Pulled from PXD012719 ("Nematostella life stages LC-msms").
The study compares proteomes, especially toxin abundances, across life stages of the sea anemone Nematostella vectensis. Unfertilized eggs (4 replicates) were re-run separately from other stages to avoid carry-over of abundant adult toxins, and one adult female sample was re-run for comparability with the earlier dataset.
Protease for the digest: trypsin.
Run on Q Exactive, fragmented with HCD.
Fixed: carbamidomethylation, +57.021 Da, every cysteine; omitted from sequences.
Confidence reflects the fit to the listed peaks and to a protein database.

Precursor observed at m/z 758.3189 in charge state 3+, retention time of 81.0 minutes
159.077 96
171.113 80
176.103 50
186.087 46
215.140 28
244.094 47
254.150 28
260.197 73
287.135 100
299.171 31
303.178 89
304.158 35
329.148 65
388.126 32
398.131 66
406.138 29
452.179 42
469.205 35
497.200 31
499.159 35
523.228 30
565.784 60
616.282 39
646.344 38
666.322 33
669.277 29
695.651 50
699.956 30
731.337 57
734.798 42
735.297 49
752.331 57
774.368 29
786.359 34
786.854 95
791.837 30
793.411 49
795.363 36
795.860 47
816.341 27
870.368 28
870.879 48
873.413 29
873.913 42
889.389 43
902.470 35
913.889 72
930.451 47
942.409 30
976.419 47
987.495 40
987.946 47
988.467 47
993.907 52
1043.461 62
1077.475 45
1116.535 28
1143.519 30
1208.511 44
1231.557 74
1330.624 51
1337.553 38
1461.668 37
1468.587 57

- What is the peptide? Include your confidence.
  TGQCSGTIMEMTSHTQGHYF
Match confidence: confident

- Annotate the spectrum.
  159.08 [b2], 287.14 [b3], 329.15 [y2], 406.14 [CSGT internal], 523.23 [y4], 669.28 [y11++], 734.80 [y12++], 735.30 [y6-NH3], 752.33 [y6], 870.37 [y15++], 889.39 [y7], 913.89 [y16++], 976.42 [y8], 993.91 [y17++], 1077.48 [y9], 1208.51 [y10], 1337.55 [y11], 1468.59 [y12]

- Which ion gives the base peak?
  The ion b3 gives the peak at m/z 287.135; it corresponds to the first 3 residues (TGQ), charge 1+.

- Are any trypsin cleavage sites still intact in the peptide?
  Zero.